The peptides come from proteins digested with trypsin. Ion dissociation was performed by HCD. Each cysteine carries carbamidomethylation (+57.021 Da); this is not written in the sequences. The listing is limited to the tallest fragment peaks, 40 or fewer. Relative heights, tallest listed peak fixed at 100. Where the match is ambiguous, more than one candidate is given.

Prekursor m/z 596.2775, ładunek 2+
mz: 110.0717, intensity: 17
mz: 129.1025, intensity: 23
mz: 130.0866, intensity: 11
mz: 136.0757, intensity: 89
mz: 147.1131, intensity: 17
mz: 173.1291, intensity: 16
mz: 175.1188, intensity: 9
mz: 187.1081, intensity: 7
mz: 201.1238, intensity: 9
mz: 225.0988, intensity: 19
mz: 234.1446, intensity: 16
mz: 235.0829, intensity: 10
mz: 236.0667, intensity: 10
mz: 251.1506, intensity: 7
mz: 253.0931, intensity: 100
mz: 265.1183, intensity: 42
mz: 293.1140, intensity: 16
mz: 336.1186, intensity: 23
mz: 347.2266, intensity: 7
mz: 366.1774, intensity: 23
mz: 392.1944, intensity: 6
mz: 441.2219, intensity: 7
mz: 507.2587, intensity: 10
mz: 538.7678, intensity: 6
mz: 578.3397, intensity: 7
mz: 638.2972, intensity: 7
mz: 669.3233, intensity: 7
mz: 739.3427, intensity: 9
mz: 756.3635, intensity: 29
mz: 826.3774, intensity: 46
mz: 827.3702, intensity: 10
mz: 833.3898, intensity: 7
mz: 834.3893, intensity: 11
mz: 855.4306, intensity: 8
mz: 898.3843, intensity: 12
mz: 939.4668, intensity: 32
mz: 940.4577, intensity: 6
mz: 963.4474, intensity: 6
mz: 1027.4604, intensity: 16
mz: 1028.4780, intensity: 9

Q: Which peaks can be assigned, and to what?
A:
* 110.0717 = immonium H
* 129.1025 = y1-H2O
* 130.0866 = y1-NH3
* 147.1131 = y1
* 173.1291 = internal IS-CO
* 201.1238 = internal IS
* 225.0988 = a2
* 234.1446 = y2
* 235.0829 = b2-H2O
* 251.1506 = internal HI
* 253.0931 = b2
* 347.2266 = y3
* 366.1774 = b3
* 507.2587 = y4
* 538.7678 = y9(2+)
* 638.2972 = y5
* 739.3427 = y6
* 826.3774 = y7
* 939.4668 = y8

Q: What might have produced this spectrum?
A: DHISTMCLSK
Reliability: 0.99

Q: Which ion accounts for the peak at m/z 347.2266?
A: The peak at m/z 347.2266 is y3: the last 3 residues (LSK), charge 1+.